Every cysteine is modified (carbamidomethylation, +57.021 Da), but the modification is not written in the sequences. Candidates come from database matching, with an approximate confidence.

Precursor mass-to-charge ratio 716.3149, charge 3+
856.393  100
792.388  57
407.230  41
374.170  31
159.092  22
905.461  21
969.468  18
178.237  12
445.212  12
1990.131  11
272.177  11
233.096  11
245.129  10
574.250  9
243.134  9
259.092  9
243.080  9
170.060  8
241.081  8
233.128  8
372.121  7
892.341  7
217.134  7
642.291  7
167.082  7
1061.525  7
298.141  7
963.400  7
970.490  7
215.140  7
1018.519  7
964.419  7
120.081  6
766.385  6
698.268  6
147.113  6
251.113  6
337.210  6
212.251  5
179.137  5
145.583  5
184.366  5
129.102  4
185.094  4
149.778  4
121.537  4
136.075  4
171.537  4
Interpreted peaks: {"120.081": "Imm-F", "129.102": "y1-H2O", "136.075": "Imm-Y", "147.113": "y1", "233.096": "a2", "243.080": "b2-H2O", "372.121": "b3-H2O", "374.170": "internal-EPF", "407.230": "y3", "445.212": "internal-PFEA", "792.388": "y8-CH4SO", "856.393": "y8", "892.341": "b7", "969.468": "y9"}
Peptide: EMEEPFEASQIGSSAM[Oxidation]PYK
Chance of being right: 90%
Formula: C92H139N21O34S2
Monoisotopic mass: 2145.9235 Da
Precursor mass error: -0.3 ppm
Share of listed intensity explained: 54%
Bonds covered: 5 of 18
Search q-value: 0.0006
Precursor neutral mass: 2145.923 Da
Order not shown by the fragments: E1-E7, A8-Q10, G12-M16, P17-Y18

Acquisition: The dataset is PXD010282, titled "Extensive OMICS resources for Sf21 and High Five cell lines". Organisms in this study: Spodoptera frugiperda and Trichoplusia ni. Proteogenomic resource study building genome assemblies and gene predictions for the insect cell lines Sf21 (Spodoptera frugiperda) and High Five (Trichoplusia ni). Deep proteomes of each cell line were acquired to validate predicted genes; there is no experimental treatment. Experimental condition: strain: High Five; material: cells; extract: tryptic peptides, high pH reversed-phase prefractionated; method: MaxQuant Andromeda peak list, HCD FTMS. The protease used was trypsin. Charge deconvolution was applied to those fragments whose charge was readable.